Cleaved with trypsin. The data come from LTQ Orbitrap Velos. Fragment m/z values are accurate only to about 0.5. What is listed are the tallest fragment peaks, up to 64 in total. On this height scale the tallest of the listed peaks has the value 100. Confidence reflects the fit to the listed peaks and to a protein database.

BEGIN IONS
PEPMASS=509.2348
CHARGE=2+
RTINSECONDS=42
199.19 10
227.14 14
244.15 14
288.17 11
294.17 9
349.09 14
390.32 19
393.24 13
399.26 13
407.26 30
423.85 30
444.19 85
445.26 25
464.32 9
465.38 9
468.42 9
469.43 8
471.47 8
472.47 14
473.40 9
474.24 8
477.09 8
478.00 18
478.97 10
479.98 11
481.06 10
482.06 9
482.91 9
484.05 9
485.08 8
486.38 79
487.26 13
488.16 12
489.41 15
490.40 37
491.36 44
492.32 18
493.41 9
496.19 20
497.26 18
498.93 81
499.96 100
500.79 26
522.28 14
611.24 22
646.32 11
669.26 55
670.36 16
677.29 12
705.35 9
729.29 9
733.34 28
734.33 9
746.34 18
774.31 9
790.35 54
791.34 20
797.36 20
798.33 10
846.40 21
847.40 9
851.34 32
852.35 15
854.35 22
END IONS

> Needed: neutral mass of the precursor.
1016.455 Da, from (m/z − 1.00728) × 2.

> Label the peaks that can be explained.
| m/z | ion |
|---|---|
| 244.15 | y(2) |
| 407.26 | y(3) |
| 522.28 | y(4) |
| 669.26 | y(5) |
| 797.36 | y(6) |
| 399.26 | y(6)^2 |
| 854.35 | y(7) |
| 349.09 | b(3) |
| 496.19 | b(4) |
| 611.24 | b(5) |
| 774.31 | b(6) |
| 227.14 | y(2)-NH3 |
| 499.96 | precursor-H2O^2 |
| 670.36 | y(5) 13C |
| 798.33 | y(6) 13C |

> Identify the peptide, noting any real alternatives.
YGQFDYPK
Confidence: 99%

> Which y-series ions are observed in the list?
y2, y3, y4, y5, y6 and y7.